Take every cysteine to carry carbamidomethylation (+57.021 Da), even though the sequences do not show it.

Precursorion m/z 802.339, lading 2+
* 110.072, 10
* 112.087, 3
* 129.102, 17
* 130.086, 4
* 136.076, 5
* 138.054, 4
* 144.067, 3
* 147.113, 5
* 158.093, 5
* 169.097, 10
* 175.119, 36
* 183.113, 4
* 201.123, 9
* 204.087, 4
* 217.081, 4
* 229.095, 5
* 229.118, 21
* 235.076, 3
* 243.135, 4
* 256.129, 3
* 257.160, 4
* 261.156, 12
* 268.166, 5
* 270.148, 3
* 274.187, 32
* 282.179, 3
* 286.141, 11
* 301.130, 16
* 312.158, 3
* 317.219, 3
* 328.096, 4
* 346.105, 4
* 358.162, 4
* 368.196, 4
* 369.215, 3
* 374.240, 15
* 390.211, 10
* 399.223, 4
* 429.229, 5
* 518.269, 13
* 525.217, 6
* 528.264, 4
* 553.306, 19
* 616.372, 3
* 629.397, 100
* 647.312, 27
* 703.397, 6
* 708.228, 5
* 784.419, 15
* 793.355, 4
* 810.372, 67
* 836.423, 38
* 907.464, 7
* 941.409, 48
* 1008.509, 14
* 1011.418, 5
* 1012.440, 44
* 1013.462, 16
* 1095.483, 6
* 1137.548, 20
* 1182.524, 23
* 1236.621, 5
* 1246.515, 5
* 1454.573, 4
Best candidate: LDESM[+15.9949]AMYEQSQR
Reliability: 99%
Chemical formula: C64H102N18O26S2
Monoisotopic mass: 1602.6654 Da
Bond coverage: 9 of 12
Source protein: Paramyosin (LOC409787, A0A7M7L7D3)
Protein positions: 386-398
Protein's organism: Apis mellifera
Residues the ladder does not order: L1-D2, S4-M5, S11-Q12
Identified fragments: R-17 immonium at 112.087, Y immonium at 136.076, y1-17 at 158.093, y1 at 175.119, a2 at 201.123, b2 at 229.118, b3 at 358.162, y3 at 390.211, y4 at 518.269, y5 at 647.312, y6-17 at 793.355, y6 at 810.372, y7 at 941.409, y8 at 1012.440, y9-64 at 1095.483, y10-64 at 1182.524, y10 at 1246.515
Probably co-isolated: VTPAVETAPGEPPSPR, charge 2, m/z 802.92; its peaks: b4 at 369.215, y5 at 553.306, y8 at 836.423, y9 at 907.464, y10 at 1008.509, y11 at 1137.548, y12 at 1236.621

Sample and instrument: Species: Apis mellifera. Peptides were generated by digestion with trypsin. Instrument used: Q Exactive.